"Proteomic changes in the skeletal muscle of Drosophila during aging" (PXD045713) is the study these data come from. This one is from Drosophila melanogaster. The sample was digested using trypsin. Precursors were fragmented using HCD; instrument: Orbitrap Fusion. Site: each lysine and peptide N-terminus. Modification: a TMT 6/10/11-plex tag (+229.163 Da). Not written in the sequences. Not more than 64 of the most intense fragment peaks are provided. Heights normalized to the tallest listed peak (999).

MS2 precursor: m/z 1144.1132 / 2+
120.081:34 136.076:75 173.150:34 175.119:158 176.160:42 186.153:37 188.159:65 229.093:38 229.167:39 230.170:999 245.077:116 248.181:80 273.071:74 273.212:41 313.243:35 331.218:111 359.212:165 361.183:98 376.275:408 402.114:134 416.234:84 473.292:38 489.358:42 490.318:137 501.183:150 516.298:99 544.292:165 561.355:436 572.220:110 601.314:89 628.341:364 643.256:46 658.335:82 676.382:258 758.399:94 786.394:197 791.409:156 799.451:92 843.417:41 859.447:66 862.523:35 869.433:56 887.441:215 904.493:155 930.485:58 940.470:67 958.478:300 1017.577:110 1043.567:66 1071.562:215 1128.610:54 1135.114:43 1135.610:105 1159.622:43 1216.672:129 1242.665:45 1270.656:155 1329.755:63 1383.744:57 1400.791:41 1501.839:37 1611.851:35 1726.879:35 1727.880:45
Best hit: EGQGGQTALAQLLDDANK
Certainty: 90%
Modifications: only the fixed ones
Formula: C91[13C]8H165N25[15N]2O34
Calculated mass: 2286.2221 Da
Error: -4.5 ppm
Explained intensity: 74%
Cleavages seen: 16 of 17
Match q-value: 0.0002
Source protein: Protein hook (hook, Q24185)
Position in protein: 475-492
Taxon: Drosophila melanogaster
Observed mass: 2286.212 Da
Order not fixed by the main ion series: A10-Q11
Fragment annotation:
230.170: whole tag
331.218: a_1+
359.212: b_1+
376.275: y_1+
416.234: b_2+
473.292: y_2-NH3+
490.318: y_2+
516.298: a_3+
544.292: b_3+
561.355: y_3+
601.314: b_4+
658.335: b_5+
676.382: y_4+
758.399: a_6+
786.394: b_6+
791.409: y_5+
859.447: a_7+
869.433: b_7-H2O+
887.441: b_7+
904.493: y_6+
930.485: a_8+
940.470: b_8-H2O+
958.478: b_8+
1017.577: y_7+
1043.567: a_9+
1071.562: b_9+
1128.610: y_8-NH3+
1135.114: p-H2O++
1135.610: p-NH3++
1216.672: y_9+
1242.665: a_11+
1270.656: b_11+
1329.755: y_10+
1383.744: b_12+
1400.791: y_11+
1501.839: y_12+
1611.851: b_14+
1726.879: b_15+
1727.880: b_15+ M+1